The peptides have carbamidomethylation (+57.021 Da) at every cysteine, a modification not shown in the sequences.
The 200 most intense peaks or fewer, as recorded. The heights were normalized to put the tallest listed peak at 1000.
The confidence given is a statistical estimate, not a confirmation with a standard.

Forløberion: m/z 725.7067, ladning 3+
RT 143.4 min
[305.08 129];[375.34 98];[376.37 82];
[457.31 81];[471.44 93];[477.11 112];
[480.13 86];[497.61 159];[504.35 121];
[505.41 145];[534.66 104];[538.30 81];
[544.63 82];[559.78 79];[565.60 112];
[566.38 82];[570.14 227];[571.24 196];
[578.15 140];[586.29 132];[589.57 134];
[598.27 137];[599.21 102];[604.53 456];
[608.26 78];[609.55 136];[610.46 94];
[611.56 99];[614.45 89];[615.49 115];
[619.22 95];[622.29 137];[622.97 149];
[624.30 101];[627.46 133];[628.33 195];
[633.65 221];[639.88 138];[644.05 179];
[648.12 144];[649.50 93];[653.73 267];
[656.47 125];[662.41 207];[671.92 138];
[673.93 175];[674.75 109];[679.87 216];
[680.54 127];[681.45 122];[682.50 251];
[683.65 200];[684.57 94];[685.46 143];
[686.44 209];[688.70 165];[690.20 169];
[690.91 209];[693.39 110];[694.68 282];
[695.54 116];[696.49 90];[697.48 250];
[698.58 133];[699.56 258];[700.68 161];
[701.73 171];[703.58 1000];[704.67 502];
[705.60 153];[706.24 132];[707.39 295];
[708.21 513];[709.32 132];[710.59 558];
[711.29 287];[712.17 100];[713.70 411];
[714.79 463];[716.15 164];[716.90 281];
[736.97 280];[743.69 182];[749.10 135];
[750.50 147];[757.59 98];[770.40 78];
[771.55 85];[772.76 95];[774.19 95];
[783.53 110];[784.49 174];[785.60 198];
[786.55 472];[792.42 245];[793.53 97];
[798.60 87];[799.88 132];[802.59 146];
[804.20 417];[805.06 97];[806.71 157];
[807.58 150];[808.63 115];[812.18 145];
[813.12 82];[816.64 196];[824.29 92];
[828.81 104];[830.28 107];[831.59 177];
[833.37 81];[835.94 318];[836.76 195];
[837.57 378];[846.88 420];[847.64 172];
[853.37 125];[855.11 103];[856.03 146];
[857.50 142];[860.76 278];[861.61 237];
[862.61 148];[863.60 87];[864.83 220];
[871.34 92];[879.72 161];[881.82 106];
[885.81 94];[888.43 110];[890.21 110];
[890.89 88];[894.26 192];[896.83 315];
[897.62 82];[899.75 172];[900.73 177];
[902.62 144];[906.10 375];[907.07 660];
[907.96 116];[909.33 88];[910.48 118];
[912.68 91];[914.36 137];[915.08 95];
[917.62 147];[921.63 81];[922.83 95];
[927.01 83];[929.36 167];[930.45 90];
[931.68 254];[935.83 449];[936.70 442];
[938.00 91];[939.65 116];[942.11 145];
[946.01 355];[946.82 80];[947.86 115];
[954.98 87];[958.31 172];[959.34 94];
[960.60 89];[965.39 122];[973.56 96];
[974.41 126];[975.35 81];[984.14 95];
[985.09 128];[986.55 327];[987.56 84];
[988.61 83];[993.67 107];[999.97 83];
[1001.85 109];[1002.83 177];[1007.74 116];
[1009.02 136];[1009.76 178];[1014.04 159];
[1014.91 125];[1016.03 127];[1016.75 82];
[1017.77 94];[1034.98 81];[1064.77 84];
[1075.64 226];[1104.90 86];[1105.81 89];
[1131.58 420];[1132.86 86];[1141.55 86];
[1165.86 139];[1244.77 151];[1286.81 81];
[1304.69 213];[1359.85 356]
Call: (carb)-QLPWREYDIDIVVEATGK
Estimated confidence: 0.85
Alternative assignments: none of these (confidence 0.15)
Modifications: carbamylation on the N-terminus
Elemental formula: C98H151N25O31
Mass error: -1.2 ppm
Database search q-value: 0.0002
Measured neutral mass: 2174.098 Da
Residues whose order the peaks leave open: P3-D8, A15-T16, G17-K18
Matched peaks: y5 505.41, y6 604.53, y7 703.58, y7+i 704.67, b12(2+) 786.55, y8 816.64, b13(2+) 835.94, b14(2+) 900.73, y9 931.68, y16(2+) 946.01, b16(2+) 986.55, y17(2+) 1002.83, b8 1131.58, b9 1244.77, b10 1359.85

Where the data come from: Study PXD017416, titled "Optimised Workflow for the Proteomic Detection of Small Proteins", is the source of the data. The biological source of the sample is Bacillus subtilis subsp. subtilis str. 168. Sample conditions: strain: 168 trp+; material: cells; extract: Lys-C digest; method: LTQ Orbitrap Elite, CID. Tandem mass spectra were obtained by CID. Low-resolution MS/MS; allow 0.5 m/z on fragment masses.